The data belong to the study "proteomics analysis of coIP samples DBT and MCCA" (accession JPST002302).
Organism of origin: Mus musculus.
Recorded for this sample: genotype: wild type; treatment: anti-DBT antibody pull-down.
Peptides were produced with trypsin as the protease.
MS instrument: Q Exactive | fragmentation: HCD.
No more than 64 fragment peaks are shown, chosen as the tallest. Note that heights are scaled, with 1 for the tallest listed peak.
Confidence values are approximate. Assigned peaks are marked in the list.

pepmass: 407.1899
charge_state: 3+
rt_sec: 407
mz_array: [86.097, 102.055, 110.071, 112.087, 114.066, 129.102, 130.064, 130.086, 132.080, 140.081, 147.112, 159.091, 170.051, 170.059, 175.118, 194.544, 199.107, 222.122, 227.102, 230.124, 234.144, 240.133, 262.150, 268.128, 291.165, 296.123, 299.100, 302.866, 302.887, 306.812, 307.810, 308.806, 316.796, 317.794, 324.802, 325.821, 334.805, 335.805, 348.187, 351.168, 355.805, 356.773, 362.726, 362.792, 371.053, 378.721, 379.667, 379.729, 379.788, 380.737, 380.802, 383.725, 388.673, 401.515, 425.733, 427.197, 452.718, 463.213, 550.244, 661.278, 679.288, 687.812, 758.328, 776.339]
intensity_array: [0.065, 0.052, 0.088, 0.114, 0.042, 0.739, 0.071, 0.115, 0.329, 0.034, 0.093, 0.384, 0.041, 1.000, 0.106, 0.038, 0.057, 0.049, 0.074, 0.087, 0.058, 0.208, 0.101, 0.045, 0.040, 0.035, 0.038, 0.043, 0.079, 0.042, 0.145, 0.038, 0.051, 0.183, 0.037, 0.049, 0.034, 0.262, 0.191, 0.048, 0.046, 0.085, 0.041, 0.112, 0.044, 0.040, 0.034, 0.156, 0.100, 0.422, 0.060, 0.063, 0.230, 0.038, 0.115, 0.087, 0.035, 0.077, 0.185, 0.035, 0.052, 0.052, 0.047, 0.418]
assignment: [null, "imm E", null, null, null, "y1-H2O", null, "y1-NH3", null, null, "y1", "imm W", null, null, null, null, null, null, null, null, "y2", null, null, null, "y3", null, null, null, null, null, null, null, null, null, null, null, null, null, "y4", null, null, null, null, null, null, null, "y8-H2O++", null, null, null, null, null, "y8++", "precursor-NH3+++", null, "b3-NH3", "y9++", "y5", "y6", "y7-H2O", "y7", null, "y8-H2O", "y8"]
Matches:
* WEKPESDGGSK: 99%
Modifications: none
Calculated mass: 1218.5517 Da
Error: -3.1 ppm
Share of listed intensity explained: 37%
Backbone bonds with an ion: 9 of 10
Protein: Titin (Ttn, A2ASS6)
Residues: 27105-27115
Neutral mass: 1218.548 Da